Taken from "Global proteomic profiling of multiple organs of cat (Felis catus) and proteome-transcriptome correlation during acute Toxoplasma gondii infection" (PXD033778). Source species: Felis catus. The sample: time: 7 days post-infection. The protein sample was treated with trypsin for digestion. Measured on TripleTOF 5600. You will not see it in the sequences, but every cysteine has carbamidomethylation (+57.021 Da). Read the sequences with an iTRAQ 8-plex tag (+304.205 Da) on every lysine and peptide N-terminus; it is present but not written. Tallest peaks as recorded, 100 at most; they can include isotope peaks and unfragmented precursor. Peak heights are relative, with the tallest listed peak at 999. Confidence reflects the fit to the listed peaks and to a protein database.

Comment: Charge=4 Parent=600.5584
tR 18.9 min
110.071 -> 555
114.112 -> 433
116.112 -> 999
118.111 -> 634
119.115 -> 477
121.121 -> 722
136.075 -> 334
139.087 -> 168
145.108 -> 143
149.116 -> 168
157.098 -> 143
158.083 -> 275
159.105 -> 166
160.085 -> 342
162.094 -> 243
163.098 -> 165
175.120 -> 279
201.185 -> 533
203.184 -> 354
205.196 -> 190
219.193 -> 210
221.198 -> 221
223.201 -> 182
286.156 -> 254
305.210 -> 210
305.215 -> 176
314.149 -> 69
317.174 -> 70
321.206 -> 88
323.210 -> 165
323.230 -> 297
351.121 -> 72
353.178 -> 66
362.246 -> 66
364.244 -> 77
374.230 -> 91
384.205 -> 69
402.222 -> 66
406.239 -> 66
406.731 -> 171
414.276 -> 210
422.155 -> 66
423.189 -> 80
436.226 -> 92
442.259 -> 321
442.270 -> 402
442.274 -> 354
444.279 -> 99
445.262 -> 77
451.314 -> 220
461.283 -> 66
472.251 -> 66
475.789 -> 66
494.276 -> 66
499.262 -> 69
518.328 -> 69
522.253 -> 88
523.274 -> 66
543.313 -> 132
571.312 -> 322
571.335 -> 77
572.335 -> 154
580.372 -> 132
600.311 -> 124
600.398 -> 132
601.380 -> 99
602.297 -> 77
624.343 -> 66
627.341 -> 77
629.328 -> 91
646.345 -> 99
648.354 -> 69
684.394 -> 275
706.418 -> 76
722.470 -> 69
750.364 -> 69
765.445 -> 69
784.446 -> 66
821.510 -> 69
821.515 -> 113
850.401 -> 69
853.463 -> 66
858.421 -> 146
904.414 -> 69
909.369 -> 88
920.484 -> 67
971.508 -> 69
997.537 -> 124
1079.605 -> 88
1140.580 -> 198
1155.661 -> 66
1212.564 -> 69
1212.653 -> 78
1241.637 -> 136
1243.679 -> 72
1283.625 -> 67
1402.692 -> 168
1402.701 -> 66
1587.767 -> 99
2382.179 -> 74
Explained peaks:
175.120  y1 +R
821.515  y4 +VKD
475.789  y5++ +E
1079.605  y6 +E
1402.692  y8 +CY
1587.767  y10 +AN
858.421  y11++ +Q
442.270  b1 +H
571.312  b2 +E
286.156  b2++
684.394  b3 +L
406.731  b4++ +Q
442.259  b5++ +A
997.537  b6 +N
499.262  b6++
750.364  y9-NH3++
414.276  a1
543.313  a2
422.155  int. YEE
110.071  imm(H)
136.075  imm(Y)
305.215  cleaved tag
114.112  reporter
116.112  reporter
118.111  reporter
119.115  reporter
121.121  reporter
Suggested sequence: HELQANCYEEVKDR, 0.99
Molecular formula: C88[13C]14H163N29[15N]2O33S
Calculated monoisotopic mass: 2398.2161 Da
Mass error: -4.8 ppm
Explained intensity: 46%
Bond coverage: 10 of 13
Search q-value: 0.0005
Protein match: ADF-H domain-containing protein (MANF, A0ABI7ZQ15)